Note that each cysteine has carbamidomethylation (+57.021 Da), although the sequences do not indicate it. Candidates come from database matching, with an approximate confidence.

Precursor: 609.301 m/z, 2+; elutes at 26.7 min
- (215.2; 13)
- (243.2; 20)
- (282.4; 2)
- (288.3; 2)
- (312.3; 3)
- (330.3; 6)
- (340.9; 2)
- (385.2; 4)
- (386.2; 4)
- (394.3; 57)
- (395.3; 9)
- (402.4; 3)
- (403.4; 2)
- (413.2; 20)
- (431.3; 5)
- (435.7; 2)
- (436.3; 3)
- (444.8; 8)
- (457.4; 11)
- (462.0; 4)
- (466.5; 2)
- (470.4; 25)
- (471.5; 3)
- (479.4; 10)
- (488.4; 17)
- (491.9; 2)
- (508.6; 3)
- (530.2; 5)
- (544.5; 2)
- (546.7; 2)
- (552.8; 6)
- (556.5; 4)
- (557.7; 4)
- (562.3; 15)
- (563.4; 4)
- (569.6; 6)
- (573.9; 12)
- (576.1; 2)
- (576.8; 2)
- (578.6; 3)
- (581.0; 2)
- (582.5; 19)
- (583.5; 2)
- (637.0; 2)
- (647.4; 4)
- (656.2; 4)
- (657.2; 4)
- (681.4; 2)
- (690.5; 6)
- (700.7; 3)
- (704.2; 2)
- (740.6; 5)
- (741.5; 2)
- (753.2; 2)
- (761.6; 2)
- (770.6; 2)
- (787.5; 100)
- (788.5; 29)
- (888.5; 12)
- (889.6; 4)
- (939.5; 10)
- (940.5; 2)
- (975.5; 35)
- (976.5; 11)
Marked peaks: 288.3 y2, 402.4 y3, 562.3 y4, 690.5 y5, 787.5 y6, 394.3 y6++, 888.5 y7, 444.8 y7++, 975.5 y8, 488.4 y8++, 552.8 y9++, 243.2 b2, 330.3 b3, 431.3 b4, 479.4 y8-H2O++, 312.3 b3-H2O, 413.2 b4-H2O, 215.2 a2, 563.4 y4 13C, 788.5 y6 13C, 889.6 y7 13C, 976.5 y8 13C
Candidate: LESTPQCNLR
Confidence in the match: near certain, 99%
Modifications: only the fixed ones; Theoretical neutral mass: 1216.5870 Da; Matched intensity: 67%; Precursor neutral mass: 1216.587 Da; Order taken from the database: L9-R10

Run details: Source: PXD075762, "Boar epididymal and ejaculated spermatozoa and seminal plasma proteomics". Organism of origin: Sus scrofa domesticus. SDS protein extraction, SDS-PAGE (4-20%) cut into 20 bands, in-gel digestion, C18 zip-tip cleanup; nanoLC (PepMap C18 50 cm, 90 min gradient) on LTQ Orbitrap Velos, positive DDA top-20 CID. The sample: strain: Pietrain; material: ejaculated spermatozoa; health: mature fertile; fraction: gel band 3; extract: SDS extraction, SDS-PAGE in-gel tryptic digest. Enzyme: trypsin. Instrument: LTQ Orbitrap Velos, CID. Fragment masses are of low resolution, good to about 0.5 m/z.